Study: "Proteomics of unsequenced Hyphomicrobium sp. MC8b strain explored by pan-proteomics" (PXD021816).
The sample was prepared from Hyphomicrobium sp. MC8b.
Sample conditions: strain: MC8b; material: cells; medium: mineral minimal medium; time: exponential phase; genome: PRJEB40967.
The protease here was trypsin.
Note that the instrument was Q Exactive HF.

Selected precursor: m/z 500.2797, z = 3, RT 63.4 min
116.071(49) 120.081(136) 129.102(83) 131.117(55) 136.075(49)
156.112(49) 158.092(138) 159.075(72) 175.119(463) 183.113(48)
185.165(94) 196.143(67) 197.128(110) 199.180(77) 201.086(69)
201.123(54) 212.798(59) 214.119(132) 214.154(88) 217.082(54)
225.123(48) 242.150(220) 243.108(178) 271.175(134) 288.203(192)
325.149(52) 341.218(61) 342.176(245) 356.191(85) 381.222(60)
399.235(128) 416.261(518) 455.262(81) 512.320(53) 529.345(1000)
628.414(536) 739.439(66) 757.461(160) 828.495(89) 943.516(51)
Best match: VNQLTDAEVLQIR (high)
Modified residues: none; Calculated monoisotopic mass: 1497.8151 Da; Precursor error: +1.4 ppm; Explained intensity: 81%; Backbone bonds with an ion: 11 of 12; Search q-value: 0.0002; Source protein: Small ribosomal subunit protein uS13 (rpsM, N0B7D9)
Peaks accounted for: [(158.092, "y1-NH3+"), (175.119, "y1+"), (201.086, "int(AE)"), (214.119, "b2+"), (214.154, "int(QL-CO)"), (217.082, "int(TD)"), (242.150, "int(QL)"), (243.108, "int(NQ)"), (271.175, "y2-NH3+"), (288.203, "y2+"), (325.149, "b3-NH3+"), (341.218, "int(VLQ)"), (342.176, "b3+"), (356.191, "int(NQL)"), (399.235, "y3-NH3+"), (416.261, "y3+"), (455.262, "b4+"), (512.320, "y4-NH3+"), (529.345, "y4+"), (628.414, "y5+"), (739.439, "y6-H2O+"), (757.461, "y6+"), (828.495, "y7+"), (943.516, "y8+")]